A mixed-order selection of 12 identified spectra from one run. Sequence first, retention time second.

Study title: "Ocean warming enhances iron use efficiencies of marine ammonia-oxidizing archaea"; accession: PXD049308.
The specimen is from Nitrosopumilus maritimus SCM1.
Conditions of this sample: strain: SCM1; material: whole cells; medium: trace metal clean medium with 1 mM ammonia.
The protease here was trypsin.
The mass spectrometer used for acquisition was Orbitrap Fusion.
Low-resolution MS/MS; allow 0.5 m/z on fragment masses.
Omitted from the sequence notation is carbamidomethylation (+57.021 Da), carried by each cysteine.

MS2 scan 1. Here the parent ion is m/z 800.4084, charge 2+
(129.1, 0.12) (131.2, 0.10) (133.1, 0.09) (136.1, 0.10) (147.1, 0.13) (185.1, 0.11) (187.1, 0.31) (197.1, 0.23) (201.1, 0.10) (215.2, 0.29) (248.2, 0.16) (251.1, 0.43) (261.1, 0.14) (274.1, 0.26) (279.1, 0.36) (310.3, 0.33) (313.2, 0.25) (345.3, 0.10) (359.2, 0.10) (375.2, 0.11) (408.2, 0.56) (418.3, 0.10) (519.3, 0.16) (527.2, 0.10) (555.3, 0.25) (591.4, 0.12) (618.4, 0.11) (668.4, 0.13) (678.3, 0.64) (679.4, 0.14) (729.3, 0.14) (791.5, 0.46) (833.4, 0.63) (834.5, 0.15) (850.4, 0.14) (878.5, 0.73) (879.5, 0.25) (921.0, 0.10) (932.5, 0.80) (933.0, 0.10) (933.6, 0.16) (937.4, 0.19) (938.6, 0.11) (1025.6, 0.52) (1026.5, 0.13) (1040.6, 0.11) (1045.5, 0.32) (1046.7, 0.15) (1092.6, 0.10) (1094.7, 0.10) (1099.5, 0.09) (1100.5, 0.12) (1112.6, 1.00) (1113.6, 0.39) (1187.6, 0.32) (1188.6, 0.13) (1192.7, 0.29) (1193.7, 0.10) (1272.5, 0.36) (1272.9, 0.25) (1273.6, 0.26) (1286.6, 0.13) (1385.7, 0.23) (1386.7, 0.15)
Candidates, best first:
1) ITLCSFSISNSAATK (very strong, 99%)
Assigned peaks: 129.1 -> y1-H2O+ | 147.1 -> y1+ | 187.1 -> a2+ | 197.1 -> b2-H2O+ | 215.2 -> b2+ | 248.2 -> y2+ | 310.3 -> b3-H2O+ | 591.4 -> y6+ | 678.3 -> y7+ | 679.4 -> y7+ M+1 | 878.5 -> y9+ | 879.5 -> y9+ M+1 | 1025.6 -> y10+ | 1026.5 -> y10+ M+1 | 1112.6 -> y11+ | 1113.6 -> y11+ M+1 | 1192.7 -> b11-H2O+ | 1193.7 -> b11-H2O+ M+1 | 1272.5 -> y12+ | 1385.7 -> y13+ | 1386.7 -> y13+ M+1
Recorded at 30.4 min

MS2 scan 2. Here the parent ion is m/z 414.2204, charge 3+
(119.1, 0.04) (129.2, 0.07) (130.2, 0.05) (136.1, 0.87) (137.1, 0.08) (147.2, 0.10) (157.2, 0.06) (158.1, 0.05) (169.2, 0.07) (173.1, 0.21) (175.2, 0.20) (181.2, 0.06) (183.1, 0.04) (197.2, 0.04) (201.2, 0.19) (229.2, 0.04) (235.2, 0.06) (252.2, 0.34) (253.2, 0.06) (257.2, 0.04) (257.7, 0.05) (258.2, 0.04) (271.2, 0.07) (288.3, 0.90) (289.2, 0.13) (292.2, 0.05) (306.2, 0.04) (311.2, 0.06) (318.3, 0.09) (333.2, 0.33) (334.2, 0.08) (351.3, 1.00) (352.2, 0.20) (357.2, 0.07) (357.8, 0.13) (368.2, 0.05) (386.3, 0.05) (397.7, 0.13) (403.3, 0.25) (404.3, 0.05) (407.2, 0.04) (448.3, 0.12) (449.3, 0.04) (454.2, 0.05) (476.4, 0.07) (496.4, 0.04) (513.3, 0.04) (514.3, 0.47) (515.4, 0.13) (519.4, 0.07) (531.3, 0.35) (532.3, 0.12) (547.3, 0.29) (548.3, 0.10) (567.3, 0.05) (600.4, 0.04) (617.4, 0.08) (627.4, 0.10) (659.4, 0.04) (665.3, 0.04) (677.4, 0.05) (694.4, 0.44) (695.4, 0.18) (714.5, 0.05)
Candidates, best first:
1) HNVPVYQDLR (very strong, 99%)
Assigned peaks: 136.1 -> Imm-Y | 175.2 -> y1+ | 252.2 -> b2+ | 271.2 -> y2-NH3+ | 288.3 -> y2+ | 333.2 -> b3-H2O+ | 351.3 -> b3+ | 352.2 -> b3+ M+1 | 386.3 -> y3-NH3+ | 403.3 -> y3+ | 404.3 -> y3+ M+1 | 448.3 -> b4+ | 449.3 -> b4+ M+1 | 513.3 -> y4-H2O+ | 514.3 -> y4-NH3+ | 515.4 -> y4-NH3+ M+1 | 531.3 -> y4+ | 532.3 -> y4+ M+1 | 547.3 -> b5+ | 548.3 -> b5+ M+1 | 694.4 -> y5+ | 695.4 -> y5+ M+1
Recorded at 14.2 min

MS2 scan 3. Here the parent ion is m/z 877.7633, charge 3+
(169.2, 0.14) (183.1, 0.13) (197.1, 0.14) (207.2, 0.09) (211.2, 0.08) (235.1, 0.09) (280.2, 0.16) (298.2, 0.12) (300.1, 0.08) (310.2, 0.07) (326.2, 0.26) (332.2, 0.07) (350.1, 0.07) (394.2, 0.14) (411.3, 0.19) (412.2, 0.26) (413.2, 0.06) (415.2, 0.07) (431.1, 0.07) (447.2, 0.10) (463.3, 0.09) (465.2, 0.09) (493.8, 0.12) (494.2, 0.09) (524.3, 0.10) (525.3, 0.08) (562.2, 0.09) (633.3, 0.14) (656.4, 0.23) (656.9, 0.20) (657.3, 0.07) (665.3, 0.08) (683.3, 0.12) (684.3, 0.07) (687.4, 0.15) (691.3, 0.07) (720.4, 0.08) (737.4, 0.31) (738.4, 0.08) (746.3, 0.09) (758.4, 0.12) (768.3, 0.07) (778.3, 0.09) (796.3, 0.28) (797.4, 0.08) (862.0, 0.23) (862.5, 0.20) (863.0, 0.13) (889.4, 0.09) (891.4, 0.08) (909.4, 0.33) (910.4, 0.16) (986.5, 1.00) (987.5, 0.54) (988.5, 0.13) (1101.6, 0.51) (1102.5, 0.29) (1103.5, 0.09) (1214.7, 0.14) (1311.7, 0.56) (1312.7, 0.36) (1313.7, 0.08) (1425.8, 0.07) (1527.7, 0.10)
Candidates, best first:
1) YADDSMIIPVTNPLDPMAYITYK (very strong, 99%)
Assigned peaks: 207.2 -> a2+ | 235.1 -> b2+ | 310.2 -> y2+ | 332.2 -> b3-H2O+ | 350.1 -> b3+ | 394.2 -> y3-NH3+ | 411.3 -> y3+ | 447.2 -> b4-H2O+ | 465.2 -> b4+ | 493.8 -> y8++ | 524.3 -> y4+ | 656.4 -> y11++ | 665.3 -> b6-H2O+ | 683.3 -> b6+ | 684.3 -> b6+ M+1 | 687.4 -> y5+ | 758.4 -> y6+ | 768.3 -> a7+ | 778.3 -> b7-H2O+ | 796.3 -> b7+ | 797.4 -> b7+ M+1 | 862.0 -> y15++ | 889.4 -> y7+ | 891.4 -> b8-H2O+ | 909.4 -> b8+ | 910.4 -> b8+ M+1 | 986.5 -> y8+ | 987.5 -> y8+ M+1 | 1101.6 -> y9+ | 1102.5 -> y9+ M+1 | 1214.7 -> y10+ | 1311.7 -> y11+ | 1312.7 -> y11+ M+1 | 1425.8 -> y12+
Recorded at 56.1 min

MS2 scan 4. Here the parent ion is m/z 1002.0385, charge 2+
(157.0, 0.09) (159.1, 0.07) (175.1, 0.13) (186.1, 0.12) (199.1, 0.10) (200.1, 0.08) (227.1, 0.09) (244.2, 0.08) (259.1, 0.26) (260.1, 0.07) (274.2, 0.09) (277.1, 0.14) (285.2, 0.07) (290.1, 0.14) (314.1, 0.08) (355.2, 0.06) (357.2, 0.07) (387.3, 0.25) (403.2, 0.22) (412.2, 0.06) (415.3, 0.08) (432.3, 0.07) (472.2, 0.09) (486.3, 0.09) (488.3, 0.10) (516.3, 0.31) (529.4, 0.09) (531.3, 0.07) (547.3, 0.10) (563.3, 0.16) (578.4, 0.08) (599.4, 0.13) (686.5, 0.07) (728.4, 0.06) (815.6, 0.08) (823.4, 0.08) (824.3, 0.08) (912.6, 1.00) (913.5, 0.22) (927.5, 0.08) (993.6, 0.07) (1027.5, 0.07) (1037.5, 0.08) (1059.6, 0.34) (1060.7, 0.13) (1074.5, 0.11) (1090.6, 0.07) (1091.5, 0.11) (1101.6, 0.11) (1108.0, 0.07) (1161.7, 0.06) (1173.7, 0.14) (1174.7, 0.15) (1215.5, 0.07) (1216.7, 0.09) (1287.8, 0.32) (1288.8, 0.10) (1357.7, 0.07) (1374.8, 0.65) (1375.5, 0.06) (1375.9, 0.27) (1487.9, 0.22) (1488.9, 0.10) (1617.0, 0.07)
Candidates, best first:
1) ILCELSNNFPSELVIVR (very strong, 99%)
Assigned peaks: 175.1 -> y1+ | 199.1 -> a2+ | 227.1 -> b2+ | 274.2 -> y2+ | 387.3 -> y3+ or b3+ | 486.3 -> y4+ | 488.3 -> a4+ | 516.3 -> b4+ | 578.4 -> y10-H2O++ | 599.4 -> y5+ | 728.4 -> y6+ | 815.6 -> y7+ | 912.6 -> y8+ | 913.5 -> y8+ M+1 | 927.5 -> b8-NH3+ | 1059.6 -> y9+ | 1060.7 -> y9+ M+1 | 1074.5 -> b9-NH3+ | 1091.5 -> b9+ | 1173.7 -> y10+ | 1287.8 -> y11+ | 1288.8 -> y11+ M+1 | 1357.7 -> y12-NH3+ | 1374.8 -> y12+ | 1487.9 -> y13+ | 1488.9 -> y13+ M+1
Recorded at 45.1 min

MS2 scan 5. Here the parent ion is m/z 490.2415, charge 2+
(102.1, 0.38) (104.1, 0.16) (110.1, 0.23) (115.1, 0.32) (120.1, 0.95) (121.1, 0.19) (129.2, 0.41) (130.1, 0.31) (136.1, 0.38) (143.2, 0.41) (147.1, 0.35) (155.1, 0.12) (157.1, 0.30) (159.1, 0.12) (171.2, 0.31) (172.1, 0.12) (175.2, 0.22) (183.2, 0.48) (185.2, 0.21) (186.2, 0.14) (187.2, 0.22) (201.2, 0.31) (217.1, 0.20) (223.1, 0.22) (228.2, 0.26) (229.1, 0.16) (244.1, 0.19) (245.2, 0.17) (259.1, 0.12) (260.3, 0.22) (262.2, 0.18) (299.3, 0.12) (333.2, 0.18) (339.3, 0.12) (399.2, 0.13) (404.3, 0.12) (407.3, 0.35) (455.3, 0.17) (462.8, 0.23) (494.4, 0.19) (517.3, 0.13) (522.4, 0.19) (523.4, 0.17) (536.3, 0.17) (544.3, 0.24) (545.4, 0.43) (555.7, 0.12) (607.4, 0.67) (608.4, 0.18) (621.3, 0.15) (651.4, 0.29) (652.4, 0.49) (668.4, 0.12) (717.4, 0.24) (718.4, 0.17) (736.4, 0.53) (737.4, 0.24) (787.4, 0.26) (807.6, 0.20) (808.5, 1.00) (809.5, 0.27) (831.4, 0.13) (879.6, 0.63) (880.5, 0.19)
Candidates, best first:
1) GGEEAEFLK (very strong, 99%)
Assigned peaks: 115.1 -> b2+ | 120.1 -> Imm-F | 129.2 -> y1-H2O+ | 147.1 -> y1+ | 244.1 -> b3+ | 260.3 -> y2+ | 407.3 -> y3+ | 536.3 -> y4+ | 607.4 -> y5+ | 608.4 -> y5+ M+1 | 736.4 -> y6+ | 737.4 -> y6+ M+1
Recorded at 16.2 min

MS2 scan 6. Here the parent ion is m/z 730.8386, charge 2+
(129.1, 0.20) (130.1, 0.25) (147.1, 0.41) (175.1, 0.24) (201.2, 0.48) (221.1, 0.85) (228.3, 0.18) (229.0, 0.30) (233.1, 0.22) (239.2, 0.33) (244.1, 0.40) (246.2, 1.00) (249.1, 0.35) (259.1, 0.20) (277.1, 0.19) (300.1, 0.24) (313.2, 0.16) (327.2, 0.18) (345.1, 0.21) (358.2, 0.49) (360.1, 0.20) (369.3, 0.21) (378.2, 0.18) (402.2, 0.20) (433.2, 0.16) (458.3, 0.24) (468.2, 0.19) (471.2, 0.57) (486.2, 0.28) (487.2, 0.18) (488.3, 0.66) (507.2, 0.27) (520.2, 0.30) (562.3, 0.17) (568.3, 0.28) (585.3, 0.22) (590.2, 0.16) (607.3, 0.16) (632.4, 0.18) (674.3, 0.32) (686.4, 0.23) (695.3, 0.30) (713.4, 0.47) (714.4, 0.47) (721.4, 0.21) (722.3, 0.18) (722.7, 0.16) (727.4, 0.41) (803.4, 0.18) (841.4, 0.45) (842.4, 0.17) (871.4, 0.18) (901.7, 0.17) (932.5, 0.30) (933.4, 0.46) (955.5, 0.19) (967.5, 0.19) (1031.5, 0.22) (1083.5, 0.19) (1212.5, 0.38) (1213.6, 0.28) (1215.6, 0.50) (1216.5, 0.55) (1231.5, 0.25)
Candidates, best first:
1) TFEELNHNDDVK (very strong, 99%)
Assigned peaks: 129.1 -> y1-H2O+ | 130.1 -> y1-NH3+ | 147.1 -> y1+ | 221.1 -> a2+ | 246.2 -> y2+ | 249.1 -> b2+ | 360.1 -> b3-H2O+ | 378.2 -> b3+ | 458.3 -> y4-H2O+ | 507.2 -> b4+ | 590.2 -> y5+ | 727.4 -> y6+ | 841.4 -> y7+ | 842.4 -> y7+ M+1 | 871.4 -> b7+ | 967.5 -> b8-H2O+ | 1083.5 -> y9+ | 1212.5 -> y10+ | 1213.6 -> y10+ M+1 | 1215.6 -> b10+
Recorded at 9.9 min

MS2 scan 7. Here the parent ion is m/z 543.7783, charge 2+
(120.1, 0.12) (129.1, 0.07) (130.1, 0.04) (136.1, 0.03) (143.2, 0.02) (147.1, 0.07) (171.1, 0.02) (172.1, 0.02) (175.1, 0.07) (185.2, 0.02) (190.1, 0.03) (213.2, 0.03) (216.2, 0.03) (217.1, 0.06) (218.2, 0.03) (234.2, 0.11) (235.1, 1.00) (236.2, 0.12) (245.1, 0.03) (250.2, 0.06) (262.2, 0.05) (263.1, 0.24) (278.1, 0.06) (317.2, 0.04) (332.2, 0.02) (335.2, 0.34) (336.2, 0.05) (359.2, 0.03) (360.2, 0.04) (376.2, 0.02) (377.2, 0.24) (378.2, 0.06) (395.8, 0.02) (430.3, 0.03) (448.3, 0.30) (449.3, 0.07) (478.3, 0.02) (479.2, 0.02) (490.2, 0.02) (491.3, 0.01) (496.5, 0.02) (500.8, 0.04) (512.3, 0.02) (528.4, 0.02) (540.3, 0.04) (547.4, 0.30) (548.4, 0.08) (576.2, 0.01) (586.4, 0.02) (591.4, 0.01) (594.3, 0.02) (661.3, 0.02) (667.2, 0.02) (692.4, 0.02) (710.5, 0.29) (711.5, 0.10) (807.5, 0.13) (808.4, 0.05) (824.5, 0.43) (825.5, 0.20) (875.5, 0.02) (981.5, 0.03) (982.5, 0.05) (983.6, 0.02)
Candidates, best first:
1) DFNYVITSK (very strong, 99%)
Assigned peaks: 120.1 -> Imm-F | 129.1 -> y1-H2O+ | 136.1 -> Imm-Y | 147.1 -> y1+ | 216.2 -> y2-H2O+ | 217.1 -> y2-NH3+ | 234.2 -> y2+ | 235.1 -> a2+ | 245.1 -> b2-H2O+ | 263.1 -> b2+ | 317.2 -> y3-H2O+ | 335.2 -> y3+ | 359.2 -> b3-H2O+ | 360.2 -> b3-NH3+ | 377.2 -> b3+ | 378.2 -> b3+ M+1 | 430.3 -> y4-H2O+ | 448.3 -> y4+ | 449.3 -> y4+ M+1 | 512.3 -> a4+ | 540.3 -> b4+ | 547.4 -> y5+ | 548.4 -> y5+ M+1 | 692.4 -> y6-H2O+ | 710.5 -> y6+ | 711.5 -> y6+ M+1 | 807.5 -> y7-NH3+ | 808.4 -> y7-NH3+ M+1 | 824.5 -> y7+ | 825.5 -> y7+ M+1
Recorded at 22.2 min

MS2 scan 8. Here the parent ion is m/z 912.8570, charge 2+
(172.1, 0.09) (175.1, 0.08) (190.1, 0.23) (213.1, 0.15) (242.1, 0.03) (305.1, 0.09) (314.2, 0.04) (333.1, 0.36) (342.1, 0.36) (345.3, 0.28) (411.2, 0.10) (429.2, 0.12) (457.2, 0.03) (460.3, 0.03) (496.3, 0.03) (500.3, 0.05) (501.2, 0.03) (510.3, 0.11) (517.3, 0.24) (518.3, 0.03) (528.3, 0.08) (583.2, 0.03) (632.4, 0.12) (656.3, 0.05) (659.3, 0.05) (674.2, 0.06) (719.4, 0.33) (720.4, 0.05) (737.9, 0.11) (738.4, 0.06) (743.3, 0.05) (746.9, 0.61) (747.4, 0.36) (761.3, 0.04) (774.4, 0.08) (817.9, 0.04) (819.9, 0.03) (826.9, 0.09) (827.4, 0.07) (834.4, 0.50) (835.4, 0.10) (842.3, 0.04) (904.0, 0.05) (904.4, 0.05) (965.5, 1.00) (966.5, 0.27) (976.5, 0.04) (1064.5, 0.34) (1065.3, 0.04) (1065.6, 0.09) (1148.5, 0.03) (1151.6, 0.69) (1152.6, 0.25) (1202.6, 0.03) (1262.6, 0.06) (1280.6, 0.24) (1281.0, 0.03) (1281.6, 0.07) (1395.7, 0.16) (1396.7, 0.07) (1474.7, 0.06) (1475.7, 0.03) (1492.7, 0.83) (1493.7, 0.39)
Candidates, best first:
1) DGCPDESVMDSDGDGIR (very strong, 99%)
Assigned peaks: 175.1 -> y1+ | 305.1 -> a3+ | 333.1 -> b3+ | 345.3 -> y3+ | 460.3 -> y4+ | 500.3 -> y5-NH3+ | 517.3 -> y5+ | 518.3 -> y5+ M+1 | 632.4 -> y6+ | 656.3 -> b6-H2O+ | 674.2 -> b6+ | 719.4 -> y7+ | 720.4 -> y7+ M+1 | 737.9 -> y14-H2O++ | 743.3 -> b7-H2O+ | 746.9 -> y14++ | 761.3 -> b7+ | 817.9 -> y15-H2O++ | 826.9 -> y15++ | 834.4 -> y8+ | 835.4 -> y8+ M+1 | 842.3 -> b8-H2O+ | 904.0 -> p-H2O++ | 965.5 -> y9+ | 966.5 -> y9+ M+1 | 1064.5 -> y10+ | 1151.6 -> y11+ | 1152.6 -> y11+ M+1 | 1262.6 -> y12-H2O+ | 1280.6 -> y12+ | 1395.7 -> y13+ | 1396.7 -> y13+ M+1 | 1474.7 -> y14-H2O+ | 1492.7 -> y14+ | 1493.7 -> y14+ M+1
Recorded at 17.4 min

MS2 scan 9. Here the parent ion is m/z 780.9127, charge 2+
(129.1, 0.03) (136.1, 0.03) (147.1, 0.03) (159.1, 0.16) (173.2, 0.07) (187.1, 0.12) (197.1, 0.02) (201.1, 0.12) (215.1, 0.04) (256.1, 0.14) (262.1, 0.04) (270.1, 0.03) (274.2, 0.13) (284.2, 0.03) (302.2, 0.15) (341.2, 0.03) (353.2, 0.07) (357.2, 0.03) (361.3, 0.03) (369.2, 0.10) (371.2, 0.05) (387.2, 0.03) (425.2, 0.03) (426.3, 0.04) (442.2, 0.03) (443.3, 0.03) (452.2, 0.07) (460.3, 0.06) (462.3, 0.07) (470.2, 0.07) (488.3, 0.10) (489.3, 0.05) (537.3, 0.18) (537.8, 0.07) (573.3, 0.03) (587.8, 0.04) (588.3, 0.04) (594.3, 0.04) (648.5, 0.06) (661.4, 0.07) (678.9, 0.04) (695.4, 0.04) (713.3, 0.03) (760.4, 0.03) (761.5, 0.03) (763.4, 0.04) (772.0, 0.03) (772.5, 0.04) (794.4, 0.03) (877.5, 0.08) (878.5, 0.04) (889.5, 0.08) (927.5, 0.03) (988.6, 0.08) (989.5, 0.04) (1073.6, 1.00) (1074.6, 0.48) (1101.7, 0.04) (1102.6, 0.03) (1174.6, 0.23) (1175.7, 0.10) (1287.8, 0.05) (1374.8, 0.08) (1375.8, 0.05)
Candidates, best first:
1) SVSLTPVNDSVTVDK (very strong, 99%)
Assigned peaks: 129.1 -> y1-H2O+ | 147.1 -> y1+ | 159.1 -> a2+ | 187.1 -> b2+ | 256.1 -> b3-H2O+ | 262.1 -> y2+ | 274.2 -> b3+ | 361.3 -> y3+ | 369.2 -> b4-H2O+ | 387.2 -> b4+ | 460.3 -> a5+ | 462.3 -> y4+ | 470.2 -> b5-H2O+ | 488.3 -> b5+ | 537.3 -> y10++ | 587.8 -> y11++ | 648.5 -> y6+ | 763.4 -> y7+ | 772.0 -> p-H2O++ | 877.5 -> y8+ | 878.5 -> y8+ M+1 | 1073.6 -> y10+ | 1074.6 -> y10+ M+1 | 1174.6 -> y11+ | 1175.7 -> y11+ M+1 | 1287.8 -> y12+ | 1374.8 -> y13+ | 1375.8 -> y13+ M+1
Recorded at 20.2 min

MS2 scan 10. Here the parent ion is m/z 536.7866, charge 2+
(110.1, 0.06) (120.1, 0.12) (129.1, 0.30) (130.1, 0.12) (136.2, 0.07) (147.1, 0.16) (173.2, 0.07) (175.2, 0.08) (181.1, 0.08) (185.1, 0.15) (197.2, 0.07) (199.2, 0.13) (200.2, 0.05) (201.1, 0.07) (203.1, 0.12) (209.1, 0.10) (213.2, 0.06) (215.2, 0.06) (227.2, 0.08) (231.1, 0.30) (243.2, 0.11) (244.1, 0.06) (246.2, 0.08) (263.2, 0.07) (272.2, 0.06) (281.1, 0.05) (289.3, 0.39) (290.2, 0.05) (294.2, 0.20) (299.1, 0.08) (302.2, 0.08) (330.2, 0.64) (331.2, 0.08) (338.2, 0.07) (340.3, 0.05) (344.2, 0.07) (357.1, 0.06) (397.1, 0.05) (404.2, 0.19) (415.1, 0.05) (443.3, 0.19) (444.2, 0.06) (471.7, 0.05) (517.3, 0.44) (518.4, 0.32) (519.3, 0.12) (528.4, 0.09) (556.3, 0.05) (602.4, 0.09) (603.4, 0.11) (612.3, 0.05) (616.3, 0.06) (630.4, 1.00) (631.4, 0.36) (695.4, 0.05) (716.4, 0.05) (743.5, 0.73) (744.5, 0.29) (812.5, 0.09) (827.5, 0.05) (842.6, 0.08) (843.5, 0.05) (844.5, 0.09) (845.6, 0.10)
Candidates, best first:
1) DDVILIDNR (very strong, 99%)
Assigned peaks: 175.2 -> y1+ | 203.1 -> a2+ | 213.2 -> b2-H2O+ | 231.1 -> b2+ | 272.2 -> y2-NH3+ | 289.3 -> y2+ | 302.2 -> a3+ | 330.2 -> b3+ | 404.2 -> y3+ | 443.3 -> b4+ | 444.2 -> b4+ M+1 | 517.3 -> y4+ | 556.3 -> b5+ | 612.3 -> y5-H2O+ | 630.4 -> y5+ | 631.4 -> y5+ M+1 | 743.5 -> y6+ | 744.5 -> y6+ M+1 | 842.6 -> y7+ | 843.5 -> y7+ M+1
Recorded at 21.1 min

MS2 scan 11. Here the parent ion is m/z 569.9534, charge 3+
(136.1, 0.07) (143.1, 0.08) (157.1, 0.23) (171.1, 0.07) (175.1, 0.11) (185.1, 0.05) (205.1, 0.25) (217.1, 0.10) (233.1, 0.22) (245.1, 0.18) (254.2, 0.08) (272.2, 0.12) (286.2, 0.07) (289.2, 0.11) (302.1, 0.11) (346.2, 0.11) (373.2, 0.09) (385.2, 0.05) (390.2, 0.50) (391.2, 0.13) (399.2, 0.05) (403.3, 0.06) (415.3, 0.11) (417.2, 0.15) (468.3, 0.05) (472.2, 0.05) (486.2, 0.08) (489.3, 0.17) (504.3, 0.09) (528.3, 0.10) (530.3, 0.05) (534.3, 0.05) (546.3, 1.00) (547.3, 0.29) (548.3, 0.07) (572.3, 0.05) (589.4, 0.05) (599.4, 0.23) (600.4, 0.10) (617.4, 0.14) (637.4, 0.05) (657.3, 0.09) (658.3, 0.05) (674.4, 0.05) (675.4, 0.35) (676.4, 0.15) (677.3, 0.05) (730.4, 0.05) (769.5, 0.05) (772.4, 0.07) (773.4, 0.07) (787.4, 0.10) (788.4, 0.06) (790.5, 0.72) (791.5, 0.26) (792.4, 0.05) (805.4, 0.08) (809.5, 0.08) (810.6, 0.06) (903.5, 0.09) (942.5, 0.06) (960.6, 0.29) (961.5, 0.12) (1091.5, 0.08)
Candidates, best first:
1) TMLASLMGLDEGVTNR (very strong, 99%)
Assigned peaks: 157.1 -> y1-H2O+ | 175.1 -> y1+ | 205.1 -> a2+ | 233.1 -> b2+ | 245.1 -> y4++ | 272.2 -> y2-NH3+ | 289.2 -> y2+ | 346.2 -> b3+ | 373.2 -> y3-NH3+ | 390.2 -> y3+ | 391.2 -> y3+ M+1 | 399.2 -> b4-H2O+ | 403.3 -> b8++ | 417.2 -> b4+ | 486.2 -> b5-H2O+ | 489.3 -> y4+ | 504.3 -> b5+ | 528.3 -> y5-H2O+ | 546.3 -> y5+ | 547.3 -> y5+ M+1 | 599.4 -> b6-H2O+ | 600.4 -> b6-H2O+ M+1 | 617.4 -> b6+ | 637.4 -> y12-H2O++ | 657.3 -> y6-H2O+ | 675.4 -> y6+ | 676.4 -> y6+ M+1 | 730.4 -> b7-H2O+ | 772.4 -> y7-H2O+ | 787.4 -> b8-H2O+ | 788.4 -> b8-H2O+ M+1 | 790.5 -> y7+ | 791.5 -> y7+ M+1 | 805.4 -> b8+ | 903.5 -> y8+ | 942.5 -> y9-H2O+ | 960.6 -> y9+ | 961.5 -> y9+ M+1 | 1091.5 -> y10+
Recorded at 45.1 min

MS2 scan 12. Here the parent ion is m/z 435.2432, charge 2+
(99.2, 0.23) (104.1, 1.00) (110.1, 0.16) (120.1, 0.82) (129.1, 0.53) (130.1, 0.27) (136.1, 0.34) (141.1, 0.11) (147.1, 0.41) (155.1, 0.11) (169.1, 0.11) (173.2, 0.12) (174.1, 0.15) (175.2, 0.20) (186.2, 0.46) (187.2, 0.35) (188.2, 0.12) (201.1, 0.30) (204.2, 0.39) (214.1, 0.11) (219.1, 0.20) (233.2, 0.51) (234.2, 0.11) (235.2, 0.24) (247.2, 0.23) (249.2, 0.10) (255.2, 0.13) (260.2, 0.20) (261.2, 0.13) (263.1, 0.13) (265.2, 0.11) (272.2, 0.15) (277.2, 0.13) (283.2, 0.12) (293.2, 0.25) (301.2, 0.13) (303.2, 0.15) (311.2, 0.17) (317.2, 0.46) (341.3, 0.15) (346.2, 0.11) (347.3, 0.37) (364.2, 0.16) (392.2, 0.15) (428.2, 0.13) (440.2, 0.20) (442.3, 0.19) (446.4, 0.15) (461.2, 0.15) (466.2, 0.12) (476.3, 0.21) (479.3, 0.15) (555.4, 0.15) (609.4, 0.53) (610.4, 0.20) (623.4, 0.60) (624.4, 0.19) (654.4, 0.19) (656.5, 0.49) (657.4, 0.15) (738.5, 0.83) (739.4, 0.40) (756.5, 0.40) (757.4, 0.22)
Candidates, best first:
1) IFYEIGK (very strong, 99%)
Assigned peaks: 120.1 -> Imm-F | 129.1 -> y1-H2O+ | 136.1 -> Imm-Y | 147.1 -> y1+ | 186.2 -> y2-H2O+ | 204.2 -> y2+ | 233.2 -> a2+ | 261.2 -> b2+ | 317.2 -> y3+ | 446.4 -> y4+ | 609.4 -> y5+ | 610.4 -> y5+ M+1 | 756.5 -> y6+ | 757.4 -> y6+ M+1
Recorded at 21.1 min